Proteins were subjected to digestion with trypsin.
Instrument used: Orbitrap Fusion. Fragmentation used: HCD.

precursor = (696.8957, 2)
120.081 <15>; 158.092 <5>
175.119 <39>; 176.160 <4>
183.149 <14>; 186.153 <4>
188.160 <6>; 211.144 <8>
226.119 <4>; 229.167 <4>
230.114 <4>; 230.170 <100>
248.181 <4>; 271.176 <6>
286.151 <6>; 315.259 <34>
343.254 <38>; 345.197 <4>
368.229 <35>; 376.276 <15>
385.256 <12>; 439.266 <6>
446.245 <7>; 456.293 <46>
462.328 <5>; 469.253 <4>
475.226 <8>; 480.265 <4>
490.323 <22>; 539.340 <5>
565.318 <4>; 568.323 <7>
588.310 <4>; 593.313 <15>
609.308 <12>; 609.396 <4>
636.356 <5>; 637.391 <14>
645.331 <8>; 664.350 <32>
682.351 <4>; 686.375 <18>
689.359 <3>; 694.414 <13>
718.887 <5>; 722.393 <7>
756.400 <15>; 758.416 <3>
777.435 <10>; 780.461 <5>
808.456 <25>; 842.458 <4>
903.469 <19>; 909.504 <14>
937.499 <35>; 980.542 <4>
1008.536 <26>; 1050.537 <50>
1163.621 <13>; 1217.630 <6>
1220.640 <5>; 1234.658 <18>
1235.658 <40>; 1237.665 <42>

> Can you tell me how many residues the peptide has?
10 residues long.

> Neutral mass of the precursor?
Neutral mass = 2 × (m/z − 1.00728) = 1391.777 Da.

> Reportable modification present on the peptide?
Yes, it is modified: a TMT 6/10/11-plex tag on the N-terminus.

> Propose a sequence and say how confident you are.
[TMT6plex]-IFFGNEAPIR
Match probability: 99%

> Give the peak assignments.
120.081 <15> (immonium F); 158.092 <5> (y1-NH3+)
175.119 <39> (y1+); 176.160 <4> (?)
183.149 <14> (int. PI-CO); 186.153 <4> (?)
188.160 <6> (?); 211.144 <8> (int. PI)
226.119 <4> (?); 229.167 <4> (?)
230.114 <4> (?); 230.170 <100> (tag ion)
248.181 <4> (?); 271.176 <6> (y2-NH3+)
286.151 <6> (?); 315.259 <34> (a1+)
343.254 <38> (b1+); 345.197 <4> (?)
368.229 <35> (y3-NH3+); 376.276 <15> (?)
385.256 <12> (y3+); 439.266 <6> (y4-NH3+)
446.245 <7> (?); 456.293 <46> (y4+)
462.328 <5> (a2+); 469.253 <4> (?)
475.226 <8> (?); 480.265 <4> (?)
490.323 <22> (b2+); 539.340 <5> (?)
565.318 <4> (?); 568.323 <7> (?)
588.310 <4> (?); 593.313 <15> (?)
609.308 <12> (?); 609.396 <4> (a3+)
636.356 <5> (?); 637.391 <14> (b3+)
645.331 <8> (?); 664.350 <32> (?)
682.351 <4> (y6-NH3+); 686.375 <18> (?)
689.359 <3> (?); 694.414 <13> (b4+)
718.887 <5> (?); 722.393 <7> (?)
756.400 <15> (y7+); 758.416 <3> (?)
777.435 <10> (?); 780.461 <5> (a5+)
808.456 <25> (b5+); 842.458 <4> (?)
903.469 <19> (y8+); 909.504 <14> (a6+)
937.499 <35> (b6+); 980.542 <4> (a7+)
1008.536 <26> (b7+); 1050.537 <50> (y9+)
1163.621 <13> (?); 1217.630 <6> (?)
1220.640 <5> (?); 1234.658 <18> (?)
1235.658 <40> (?); 1237.665 <42> (?)